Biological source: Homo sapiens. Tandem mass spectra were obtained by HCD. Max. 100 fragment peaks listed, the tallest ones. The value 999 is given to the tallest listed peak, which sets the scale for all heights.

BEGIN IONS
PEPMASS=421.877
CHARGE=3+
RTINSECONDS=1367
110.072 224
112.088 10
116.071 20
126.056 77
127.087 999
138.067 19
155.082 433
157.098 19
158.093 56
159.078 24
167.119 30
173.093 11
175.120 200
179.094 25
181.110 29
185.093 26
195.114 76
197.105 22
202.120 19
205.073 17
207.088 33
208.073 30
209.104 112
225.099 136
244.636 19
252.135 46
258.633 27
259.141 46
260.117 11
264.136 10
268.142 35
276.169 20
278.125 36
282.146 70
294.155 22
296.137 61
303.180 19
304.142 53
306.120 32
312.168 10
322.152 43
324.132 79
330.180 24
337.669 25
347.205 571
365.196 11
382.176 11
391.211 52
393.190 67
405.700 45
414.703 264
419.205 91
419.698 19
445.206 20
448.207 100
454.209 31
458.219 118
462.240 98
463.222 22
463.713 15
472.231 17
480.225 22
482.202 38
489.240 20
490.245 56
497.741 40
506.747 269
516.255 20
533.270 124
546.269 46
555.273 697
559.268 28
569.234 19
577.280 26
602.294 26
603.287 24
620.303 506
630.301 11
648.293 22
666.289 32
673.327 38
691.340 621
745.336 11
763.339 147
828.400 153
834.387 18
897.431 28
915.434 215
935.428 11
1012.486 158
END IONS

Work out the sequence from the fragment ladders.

Charge 3+ and m/z 421.877 put the neutral mass of the precursor at 1262.609 Da.

From the C-terminus, the y series, with water plus one proton (19.018) as its origin:
y1 175.120: +156.102 = R
y2 276.169: +101.049 = T
y3 347.205: +71.036 = A
y? 533.270: +186.065 = tentatively W, or A + D, or E + G, order unknown
y? 620.303: +87.033 = S
y? 691.340: +71.037 = A
y? 828.400: +137.060 = H
y? 915.434: +87.034 = S
y? 1012.486: +97.052 = P
The gap from the last y ion to the whole peptide (MH+) is 251.13, which corresponds to a stretch that the mass alone does not identify

Stepping through the b ions from the N-terminus, beginning from a proton (1.007):
b2 155.082: +154.075 = tentatively G + P, order unknown
b3 252.135: +97.053 = P

Sequence with mass gaps: [154.075]PPSHAS[186.065]ATR.

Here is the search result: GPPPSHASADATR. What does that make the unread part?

Gap 154.075 -> GP (154.074)
Gap 186.065 -> AD (186.064)
The peptide's calculated mass is 1262.600 Da.

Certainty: very strong, 99%
Explained peaks:
127.087  a2
555.273  y11++
691.340  y7
347.205  y3
620.303  y6
155.082  b2
506.747  y10++
414.703  y8++
110.072  immonium H
915.434  y9
175.120  y1
1012.486  y10
828.400  y8
225.099  int SH
533.270  y5
458.219  y9++
209.104  int HA
419.205  int PPSH
195.114  int PP
282.146  int PPS
393.190  int PSHA
296.137  int SHA
158.093  y1-NH3
490.245  int PPSHA
304.142  int PSH-H2O
252.135  b3
259.141  y2-NH3
546.269  y11-H2O++
405.700  y8-H2O++
322.152  int PSH
497.741  y10-H2O++
673.327  y7-H2O
278.125  int SHA-H2O
207.088  int SH-H2O
167.119  int PP-CO
181.110  int HA-CO
185.093  int PS
602.294  y6-H2O
577.280  int PPSHAS
159.078  int AS
330.180  y3-NH3
480.225  int PSHAS
197.105  int SH-CO
516.255  int PPPSH
276.169  y2
445.206  y4-NH3
157.098  int PS-CO
173.093  int AT
112.088  immonium R-NH3
264.136  int PPS-H2O